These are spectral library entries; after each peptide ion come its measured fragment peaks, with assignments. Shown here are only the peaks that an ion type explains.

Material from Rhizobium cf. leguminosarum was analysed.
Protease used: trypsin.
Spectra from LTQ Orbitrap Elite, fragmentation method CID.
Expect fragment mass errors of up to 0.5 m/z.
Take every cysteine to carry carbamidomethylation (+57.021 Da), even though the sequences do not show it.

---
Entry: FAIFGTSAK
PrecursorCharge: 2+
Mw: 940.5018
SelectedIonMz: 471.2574
peak_mz: [190.96,218.87,286.99,305.01,332.03,362.03,462.15,463.15,464.17,479.17,480.19,609.22,610.20,611.20,723.34,724.28]
i: [25,48,14,2,27,27,10,43,5,6,2,3,85,21,100,27]
ion: ["a2","b2","y3-H2O","y3","b3","y7^2","parent-H2O^2","y5","y5+i","b4","b4+i","a6","y6","y6+i","y7","b7"]
Confidence: 99%

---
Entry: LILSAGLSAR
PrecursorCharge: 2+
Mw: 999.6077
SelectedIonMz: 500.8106
peak_mz: [198.99,226.98,333.02,340.10,427.16,491.67,503.10,574.25,661.28,774.35,775.35]
i: [26,39,13,18,11,27,9,18,38,100,24]
ion: ["a2","b2","y3","b3","b4","parent-H2O^2","y5","y6","y7","y8","y8+i"]
Confidence: 98%